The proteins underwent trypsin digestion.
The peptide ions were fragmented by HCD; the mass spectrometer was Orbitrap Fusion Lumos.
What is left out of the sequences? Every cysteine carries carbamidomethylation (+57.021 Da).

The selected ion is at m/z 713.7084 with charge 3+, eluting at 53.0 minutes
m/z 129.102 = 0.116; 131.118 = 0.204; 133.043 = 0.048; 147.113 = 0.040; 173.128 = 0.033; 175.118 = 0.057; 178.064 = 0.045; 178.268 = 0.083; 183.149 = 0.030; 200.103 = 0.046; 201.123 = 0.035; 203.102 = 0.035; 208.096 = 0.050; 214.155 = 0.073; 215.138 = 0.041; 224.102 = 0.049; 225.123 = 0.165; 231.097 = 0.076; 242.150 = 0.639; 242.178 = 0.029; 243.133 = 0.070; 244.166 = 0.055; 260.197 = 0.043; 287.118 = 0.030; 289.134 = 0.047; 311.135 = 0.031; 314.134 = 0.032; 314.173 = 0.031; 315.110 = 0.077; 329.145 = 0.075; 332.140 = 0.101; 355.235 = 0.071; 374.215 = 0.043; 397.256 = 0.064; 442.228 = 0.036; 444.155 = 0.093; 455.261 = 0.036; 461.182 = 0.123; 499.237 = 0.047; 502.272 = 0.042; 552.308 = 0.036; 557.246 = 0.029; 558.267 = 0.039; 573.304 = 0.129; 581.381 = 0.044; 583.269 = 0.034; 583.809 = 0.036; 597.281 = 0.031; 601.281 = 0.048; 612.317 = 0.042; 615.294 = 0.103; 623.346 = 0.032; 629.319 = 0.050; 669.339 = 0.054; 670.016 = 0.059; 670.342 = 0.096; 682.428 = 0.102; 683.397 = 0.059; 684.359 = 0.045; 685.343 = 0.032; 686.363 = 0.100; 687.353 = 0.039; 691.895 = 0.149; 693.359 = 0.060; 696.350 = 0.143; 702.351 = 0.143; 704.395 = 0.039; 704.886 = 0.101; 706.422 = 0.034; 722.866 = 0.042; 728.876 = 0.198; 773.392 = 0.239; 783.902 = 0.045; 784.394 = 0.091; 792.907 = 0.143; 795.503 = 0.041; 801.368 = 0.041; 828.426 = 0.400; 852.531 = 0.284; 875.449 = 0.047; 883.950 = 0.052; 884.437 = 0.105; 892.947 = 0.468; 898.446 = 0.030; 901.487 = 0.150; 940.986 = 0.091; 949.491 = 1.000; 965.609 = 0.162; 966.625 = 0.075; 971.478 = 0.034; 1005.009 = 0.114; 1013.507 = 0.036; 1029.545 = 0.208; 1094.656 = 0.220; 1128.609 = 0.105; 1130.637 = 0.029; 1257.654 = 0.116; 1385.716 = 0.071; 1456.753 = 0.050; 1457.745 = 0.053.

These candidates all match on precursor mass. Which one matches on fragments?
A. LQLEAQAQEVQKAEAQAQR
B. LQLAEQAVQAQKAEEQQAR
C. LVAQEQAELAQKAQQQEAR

Answer: A (LQLEAQAQEVQKAEAQAQR).

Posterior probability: 0.99
Peak assignments: 175.12 [y1]; 374.22 [y3]; 502.27 [y4]; 573.30 [y5]; 702.35 [y6]; 773.39 [y7]; 901.49 [y8]; 1029.55 [y9]; 1128.61 [y10]; 1257.65 [y11]; 1385.72 [y12]; 693.36 [y12 2+]; 1456.75 [y13]; 728.88 [y13 2+]; 792.91 [y14 2+]; 828.43 [y15 2+]; 892.95 [y16 2+]; 949.49 [y17 2+]; 1013.51 [y18 2+]; 242.15 [b2]; 355.24 [b3]; 783.90 [b14 2+]; 684.36 [y12-H2O 2+]; 784.39 [y14-NH3 2+]; 883.95 [y16-H2O 2+]; 884.44 [y16-NH3 2+]; 940.99 [y17-NH3 2+]; 1005.01 [y18-NH3 2+]; 225.12 [b2-NH3]; 214.16 [a2]; 200.10 [int(AQ)]; 215.14 [int(LE-CO)]; 243.13 [int(LE)]; 311.14 [int(EAQ-H2O)]; 314.17 [int(LEA)]; 329.15 [int(EAQ)]; 442.23 [int(QLEA)]; 1457.75 [y13 13C]